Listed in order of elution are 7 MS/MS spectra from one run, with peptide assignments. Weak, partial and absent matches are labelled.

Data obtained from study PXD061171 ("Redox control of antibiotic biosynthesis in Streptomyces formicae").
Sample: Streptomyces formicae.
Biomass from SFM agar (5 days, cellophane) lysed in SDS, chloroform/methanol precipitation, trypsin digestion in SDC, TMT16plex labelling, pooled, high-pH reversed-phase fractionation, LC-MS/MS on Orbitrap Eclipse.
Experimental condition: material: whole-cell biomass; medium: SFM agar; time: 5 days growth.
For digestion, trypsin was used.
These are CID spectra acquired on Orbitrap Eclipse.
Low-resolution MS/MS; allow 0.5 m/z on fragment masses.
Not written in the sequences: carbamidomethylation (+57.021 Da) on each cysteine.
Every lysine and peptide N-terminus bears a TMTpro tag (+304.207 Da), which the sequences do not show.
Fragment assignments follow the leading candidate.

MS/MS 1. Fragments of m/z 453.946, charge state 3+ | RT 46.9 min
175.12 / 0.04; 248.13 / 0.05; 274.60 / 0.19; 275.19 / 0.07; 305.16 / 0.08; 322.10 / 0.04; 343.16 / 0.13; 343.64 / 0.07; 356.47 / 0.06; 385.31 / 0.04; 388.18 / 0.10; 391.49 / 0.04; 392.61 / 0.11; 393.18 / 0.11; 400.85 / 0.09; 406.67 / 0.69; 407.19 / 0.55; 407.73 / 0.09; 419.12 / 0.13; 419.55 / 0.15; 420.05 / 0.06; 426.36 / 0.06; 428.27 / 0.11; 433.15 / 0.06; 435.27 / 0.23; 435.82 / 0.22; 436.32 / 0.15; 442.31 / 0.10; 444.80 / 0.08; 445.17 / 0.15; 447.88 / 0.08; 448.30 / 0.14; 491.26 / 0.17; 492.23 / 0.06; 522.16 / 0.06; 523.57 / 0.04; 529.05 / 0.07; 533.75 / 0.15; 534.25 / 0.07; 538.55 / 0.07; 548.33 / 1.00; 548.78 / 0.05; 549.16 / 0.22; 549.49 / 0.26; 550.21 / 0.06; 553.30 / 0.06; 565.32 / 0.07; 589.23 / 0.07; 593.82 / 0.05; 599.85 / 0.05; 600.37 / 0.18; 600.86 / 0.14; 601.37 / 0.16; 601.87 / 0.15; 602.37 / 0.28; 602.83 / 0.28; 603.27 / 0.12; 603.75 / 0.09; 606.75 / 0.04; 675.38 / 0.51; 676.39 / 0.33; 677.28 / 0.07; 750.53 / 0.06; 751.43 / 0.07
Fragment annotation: nothing assigned
Call: unassigned

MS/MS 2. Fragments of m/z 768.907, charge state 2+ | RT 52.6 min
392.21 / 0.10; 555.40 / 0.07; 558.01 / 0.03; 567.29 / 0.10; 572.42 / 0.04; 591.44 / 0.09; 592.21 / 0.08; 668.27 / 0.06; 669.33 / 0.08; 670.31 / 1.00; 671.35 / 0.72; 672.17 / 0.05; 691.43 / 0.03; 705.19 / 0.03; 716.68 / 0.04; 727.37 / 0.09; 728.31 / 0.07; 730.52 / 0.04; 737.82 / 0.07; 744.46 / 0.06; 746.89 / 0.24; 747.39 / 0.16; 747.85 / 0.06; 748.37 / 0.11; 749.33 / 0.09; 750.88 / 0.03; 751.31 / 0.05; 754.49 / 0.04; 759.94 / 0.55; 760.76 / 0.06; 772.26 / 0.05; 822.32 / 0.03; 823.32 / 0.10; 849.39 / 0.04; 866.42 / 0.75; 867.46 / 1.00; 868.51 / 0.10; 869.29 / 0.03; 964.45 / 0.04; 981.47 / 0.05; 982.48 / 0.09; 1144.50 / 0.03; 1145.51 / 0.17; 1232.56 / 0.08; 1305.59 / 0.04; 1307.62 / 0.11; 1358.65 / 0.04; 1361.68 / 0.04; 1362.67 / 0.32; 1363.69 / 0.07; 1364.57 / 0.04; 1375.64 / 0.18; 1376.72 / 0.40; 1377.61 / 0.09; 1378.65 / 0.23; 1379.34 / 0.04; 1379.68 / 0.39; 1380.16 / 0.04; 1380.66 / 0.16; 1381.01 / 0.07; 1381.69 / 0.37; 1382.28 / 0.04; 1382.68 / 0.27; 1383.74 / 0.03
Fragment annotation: nothing assigned
Call: unknown

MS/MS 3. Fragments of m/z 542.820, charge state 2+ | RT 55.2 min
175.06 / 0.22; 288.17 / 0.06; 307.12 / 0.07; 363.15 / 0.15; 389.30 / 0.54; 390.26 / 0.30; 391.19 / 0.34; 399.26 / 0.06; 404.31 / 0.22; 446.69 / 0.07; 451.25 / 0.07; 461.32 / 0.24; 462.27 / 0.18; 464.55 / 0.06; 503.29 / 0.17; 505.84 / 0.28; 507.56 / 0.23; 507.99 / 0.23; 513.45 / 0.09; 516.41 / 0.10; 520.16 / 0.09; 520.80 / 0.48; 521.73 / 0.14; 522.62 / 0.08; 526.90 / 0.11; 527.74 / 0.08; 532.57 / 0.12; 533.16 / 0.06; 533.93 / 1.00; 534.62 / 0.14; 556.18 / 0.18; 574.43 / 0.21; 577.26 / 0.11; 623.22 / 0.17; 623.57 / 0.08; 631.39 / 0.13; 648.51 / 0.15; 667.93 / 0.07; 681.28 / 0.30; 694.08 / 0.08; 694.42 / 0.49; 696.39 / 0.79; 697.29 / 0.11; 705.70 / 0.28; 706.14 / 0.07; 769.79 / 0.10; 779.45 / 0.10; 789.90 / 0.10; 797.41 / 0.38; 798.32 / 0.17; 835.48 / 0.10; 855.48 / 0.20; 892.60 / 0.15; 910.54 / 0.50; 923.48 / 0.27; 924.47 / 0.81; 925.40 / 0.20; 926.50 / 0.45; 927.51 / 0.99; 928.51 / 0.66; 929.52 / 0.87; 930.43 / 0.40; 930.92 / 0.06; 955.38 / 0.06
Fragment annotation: nothing assigned
Call: unknown

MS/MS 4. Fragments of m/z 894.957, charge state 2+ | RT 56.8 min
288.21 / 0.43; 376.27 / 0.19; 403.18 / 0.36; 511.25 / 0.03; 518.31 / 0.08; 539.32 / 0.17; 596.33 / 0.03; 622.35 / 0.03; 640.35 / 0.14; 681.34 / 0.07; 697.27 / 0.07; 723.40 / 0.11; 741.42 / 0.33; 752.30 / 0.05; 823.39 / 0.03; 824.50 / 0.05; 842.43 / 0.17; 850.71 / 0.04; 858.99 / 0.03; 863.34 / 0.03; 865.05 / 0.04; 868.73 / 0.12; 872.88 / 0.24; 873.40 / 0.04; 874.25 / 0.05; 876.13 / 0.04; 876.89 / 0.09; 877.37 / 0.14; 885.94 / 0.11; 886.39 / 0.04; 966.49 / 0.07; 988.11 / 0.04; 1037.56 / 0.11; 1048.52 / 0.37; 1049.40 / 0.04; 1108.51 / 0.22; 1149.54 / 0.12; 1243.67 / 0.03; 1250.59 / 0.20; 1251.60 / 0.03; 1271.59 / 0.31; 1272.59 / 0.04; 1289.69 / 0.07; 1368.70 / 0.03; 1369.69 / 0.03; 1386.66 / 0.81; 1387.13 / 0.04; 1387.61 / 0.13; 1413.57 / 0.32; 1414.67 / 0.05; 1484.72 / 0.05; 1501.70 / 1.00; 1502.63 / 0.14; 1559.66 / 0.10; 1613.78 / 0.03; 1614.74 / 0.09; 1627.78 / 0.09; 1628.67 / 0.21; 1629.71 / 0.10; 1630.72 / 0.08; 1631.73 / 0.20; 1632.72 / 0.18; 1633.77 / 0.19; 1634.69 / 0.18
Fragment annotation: nothing assigned
Call: unknown

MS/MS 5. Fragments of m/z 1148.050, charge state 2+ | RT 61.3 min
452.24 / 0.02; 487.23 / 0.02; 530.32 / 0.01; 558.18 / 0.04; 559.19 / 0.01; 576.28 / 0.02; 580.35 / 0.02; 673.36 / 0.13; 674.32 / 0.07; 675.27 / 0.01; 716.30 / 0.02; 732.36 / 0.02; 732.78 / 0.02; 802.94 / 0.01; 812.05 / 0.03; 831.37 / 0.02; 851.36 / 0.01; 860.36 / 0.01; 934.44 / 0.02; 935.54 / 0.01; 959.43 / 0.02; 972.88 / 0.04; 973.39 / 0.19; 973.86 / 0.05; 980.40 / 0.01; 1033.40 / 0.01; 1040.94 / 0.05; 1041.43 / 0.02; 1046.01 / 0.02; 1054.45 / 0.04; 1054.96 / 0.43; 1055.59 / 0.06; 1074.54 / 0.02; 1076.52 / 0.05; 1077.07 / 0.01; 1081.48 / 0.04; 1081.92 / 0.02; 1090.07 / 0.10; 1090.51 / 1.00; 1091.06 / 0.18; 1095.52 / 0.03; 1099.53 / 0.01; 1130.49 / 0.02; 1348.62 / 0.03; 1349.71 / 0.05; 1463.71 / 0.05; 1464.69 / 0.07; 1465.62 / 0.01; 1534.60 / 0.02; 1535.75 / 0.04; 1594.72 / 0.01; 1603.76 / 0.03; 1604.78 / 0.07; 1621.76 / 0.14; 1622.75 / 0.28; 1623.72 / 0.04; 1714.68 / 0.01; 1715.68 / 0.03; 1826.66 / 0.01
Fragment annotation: nothing assigned
Call: unknown

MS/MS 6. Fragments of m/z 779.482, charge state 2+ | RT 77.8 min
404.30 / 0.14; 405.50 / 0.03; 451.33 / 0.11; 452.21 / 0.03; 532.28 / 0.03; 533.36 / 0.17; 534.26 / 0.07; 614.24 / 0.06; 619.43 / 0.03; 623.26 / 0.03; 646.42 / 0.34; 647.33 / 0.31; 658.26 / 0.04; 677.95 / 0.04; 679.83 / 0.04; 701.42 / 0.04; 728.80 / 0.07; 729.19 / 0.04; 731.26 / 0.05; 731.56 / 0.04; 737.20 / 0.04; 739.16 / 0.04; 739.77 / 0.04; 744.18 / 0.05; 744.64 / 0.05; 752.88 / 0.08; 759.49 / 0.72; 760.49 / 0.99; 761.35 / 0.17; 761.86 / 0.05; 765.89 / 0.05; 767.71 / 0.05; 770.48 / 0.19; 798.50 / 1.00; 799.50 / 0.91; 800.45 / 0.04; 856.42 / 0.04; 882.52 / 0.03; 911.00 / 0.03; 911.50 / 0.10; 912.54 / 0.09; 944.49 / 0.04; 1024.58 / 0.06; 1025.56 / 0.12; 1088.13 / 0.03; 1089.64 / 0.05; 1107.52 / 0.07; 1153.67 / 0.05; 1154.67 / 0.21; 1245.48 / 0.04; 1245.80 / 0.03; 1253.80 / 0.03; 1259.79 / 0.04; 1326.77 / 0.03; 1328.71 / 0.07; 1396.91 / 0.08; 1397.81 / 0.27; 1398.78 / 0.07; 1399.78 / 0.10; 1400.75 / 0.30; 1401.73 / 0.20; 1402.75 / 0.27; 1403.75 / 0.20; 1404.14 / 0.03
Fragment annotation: nothing assigned
Call: no reliable match

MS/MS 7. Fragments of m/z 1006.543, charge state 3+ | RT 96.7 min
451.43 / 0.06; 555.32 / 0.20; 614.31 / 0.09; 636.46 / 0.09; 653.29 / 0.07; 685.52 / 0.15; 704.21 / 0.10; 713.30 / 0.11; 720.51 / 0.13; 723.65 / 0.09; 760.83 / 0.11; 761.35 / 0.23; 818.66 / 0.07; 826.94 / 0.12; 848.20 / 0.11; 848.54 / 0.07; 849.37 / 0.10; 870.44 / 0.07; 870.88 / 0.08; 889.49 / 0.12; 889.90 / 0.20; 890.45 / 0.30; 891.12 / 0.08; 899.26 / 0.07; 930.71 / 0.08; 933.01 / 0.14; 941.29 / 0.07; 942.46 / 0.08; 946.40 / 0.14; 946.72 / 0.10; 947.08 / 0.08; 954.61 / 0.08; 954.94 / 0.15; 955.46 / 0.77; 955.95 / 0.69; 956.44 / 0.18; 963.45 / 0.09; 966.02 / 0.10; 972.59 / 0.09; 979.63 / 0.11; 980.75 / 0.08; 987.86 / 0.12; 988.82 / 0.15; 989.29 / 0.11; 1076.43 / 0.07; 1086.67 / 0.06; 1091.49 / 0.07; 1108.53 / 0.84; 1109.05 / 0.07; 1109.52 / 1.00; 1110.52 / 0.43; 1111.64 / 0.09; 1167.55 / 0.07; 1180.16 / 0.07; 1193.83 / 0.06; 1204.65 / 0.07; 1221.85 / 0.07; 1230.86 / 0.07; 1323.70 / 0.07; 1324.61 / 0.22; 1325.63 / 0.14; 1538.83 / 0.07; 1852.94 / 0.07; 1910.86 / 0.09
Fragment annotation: nothing assigned
Call: no confident match